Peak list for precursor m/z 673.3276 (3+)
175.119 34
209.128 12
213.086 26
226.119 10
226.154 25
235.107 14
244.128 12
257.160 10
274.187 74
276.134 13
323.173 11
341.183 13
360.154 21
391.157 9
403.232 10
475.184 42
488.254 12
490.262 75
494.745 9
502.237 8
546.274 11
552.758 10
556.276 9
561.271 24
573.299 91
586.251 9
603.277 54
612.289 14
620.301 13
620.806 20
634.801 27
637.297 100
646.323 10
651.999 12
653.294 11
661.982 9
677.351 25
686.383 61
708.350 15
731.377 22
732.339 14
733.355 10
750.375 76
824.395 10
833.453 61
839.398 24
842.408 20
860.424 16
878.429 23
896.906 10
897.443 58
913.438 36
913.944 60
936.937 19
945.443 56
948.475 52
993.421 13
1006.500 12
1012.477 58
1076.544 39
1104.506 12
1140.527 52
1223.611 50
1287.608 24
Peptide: KPDFDKFQDFIM[+15.9949]SEVR - 0.99
Chemical formula: C91H136N22O28S
Precursor mass error: -0.3 ppm
Cleavages seen: 15 of 15
Residues whose order the peaks leave open: none
Fragment annotation:
- y1, 175.119
- b2-NH3, 209.128
- internal PD, 213.086
- b2, 226.154
- internal DK, 244.128
- y2-NH3, 257.160
- y2, 274.187
- internal FQ, 276.134
- b3-H2O, 323.173
- b3, 341.183
- internal PDF, 360.154
- y3, 403.232
- internal PDFD, 475.184
- b4, 488.254
- y4, 490.262
- b8-H2O²⁺, 494.745
- b9-NH3²⁺, 552.758
- b9²⁺, 561.271
- y5-CH4SO, 573.299
- b5-NH3, 586.251
- b5, 603.277
- b10²⁺, 634.801
- y5, 637.297
- prec-CH4SO³⁺, 651.999
- y6-CH4SO, 686.383
- y11²⁺, 708.350
- b6, 731.377
- y6-NH3, 733.355
- y6, 750.375
- y7-CH4SO, 833.453
- y13²⁺, 839.398
- b7-H2O, 860.424
- b7, 878.429
- y14²⁺, 896.906
- y7, 897.443
- b15-H2O²⁺, 913.438
- b15-H2O²⁺ isotope, 913.944
- y15-NH3²⁺, 936.937
- y15²⁺, 945.443
- y8-CH4SO, 948.475
- b8, 1006.500
- y8, 1012.477
- y9-CH4SO, 1076.544
- b9-NH3, 1104.506
- y9, 1140.527
- y10-CH4SO, 1223.611
- y10, 1287.608

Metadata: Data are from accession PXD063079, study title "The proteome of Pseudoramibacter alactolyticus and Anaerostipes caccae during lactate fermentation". The study's record names Anaerostipes caccae and Pseudoramibacter alactolyticus. Sample details: material: cells; time: mid-exponential phase. Enzymatic digestion was performed using trypsin. Instrument = Q Exactive; fragmentation = HCD.